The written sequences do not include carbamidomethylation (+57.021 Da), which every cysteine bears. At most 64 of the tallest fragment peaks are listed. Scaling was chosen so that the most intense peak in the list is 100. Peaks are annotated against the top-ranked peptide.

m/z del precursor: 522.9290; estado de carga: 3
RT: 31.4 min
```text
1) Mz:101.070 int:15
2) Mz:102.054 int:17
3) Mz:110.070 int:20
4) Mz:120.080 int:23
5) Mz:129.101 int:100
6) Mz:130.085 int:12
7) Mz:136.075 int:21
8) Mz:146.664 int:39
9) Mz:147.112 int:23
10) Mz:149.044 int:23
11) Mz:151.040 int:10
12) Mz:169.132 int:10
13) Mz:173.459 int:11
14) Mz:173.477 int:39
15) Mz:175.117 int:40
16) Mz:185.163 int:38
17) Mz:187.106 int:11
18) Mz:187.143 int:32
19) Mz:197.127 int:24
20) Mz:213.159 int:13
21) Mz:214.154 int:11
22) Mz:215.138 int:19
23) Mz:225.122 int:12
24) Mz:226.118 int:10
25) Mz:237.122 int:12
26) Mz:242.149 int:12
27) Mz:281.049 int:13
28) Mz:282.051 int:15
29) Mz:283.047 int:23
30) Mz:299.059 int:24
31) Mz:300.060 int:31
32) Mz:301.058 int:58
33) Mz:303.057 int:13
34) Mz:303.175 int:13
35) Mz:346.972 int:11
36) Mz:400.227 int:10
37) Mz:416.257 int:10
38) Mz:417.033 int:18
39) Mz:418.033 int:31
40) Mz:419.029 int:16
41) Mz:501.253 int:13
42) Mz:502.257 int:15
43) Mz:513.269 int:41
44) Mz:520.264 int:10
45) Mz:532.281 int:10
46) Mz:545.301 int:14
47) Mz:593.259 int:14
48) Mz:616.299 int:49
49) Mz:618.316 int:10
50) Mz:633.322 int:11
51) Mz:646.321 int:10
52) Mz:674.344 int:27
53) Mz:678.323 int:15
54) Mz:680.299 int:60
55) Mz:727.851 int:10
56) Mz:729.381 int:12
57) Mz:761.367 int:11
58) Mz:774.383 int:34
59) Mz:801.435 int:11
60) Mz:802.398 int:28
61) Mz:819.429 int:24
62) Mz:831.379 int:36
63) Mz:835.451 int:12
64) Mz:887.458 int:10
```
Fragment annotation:
101.070 imm(Q)
102.054 imm(E)
120.080 imm(F)
175.117 y1
400.227 y4-CH4SO
532.281 b6
593.259 y5
616.299 y6-CH4SO
646.321 b7
680.299 y6
729.381 y7-CH4SO
774.383 b8
887.458 b9
Match: KFAGGANQISEAM(ox)AR
Estimated probability: 0.90
PTMs: oxidation on M13 | Mass error: +2.0 ppm | Bond coverage: 6 of 14 | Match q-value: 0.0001 | From protein: Amine oxidase (ROHU_018650, A0A498N7T6) | Protein positions: 210-224 | Measured neutral mass: 1565.765 Da

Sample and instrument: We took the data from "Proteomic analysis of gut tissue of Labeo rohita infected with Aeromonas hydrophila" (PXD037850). Species: Labeo rohita. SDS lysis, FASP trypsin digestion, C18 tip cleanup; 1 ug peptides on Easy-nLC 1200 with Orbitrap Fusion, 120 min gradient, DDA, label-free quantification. Recorded for this sample: material: intestine tissue; treatment: vehicle (PBS injection); time: 48 hours post infection. The digest was prepared with trypsin. The measurements used Orbitrap Fusion as the mass spectrometer and HCD for fragmentation.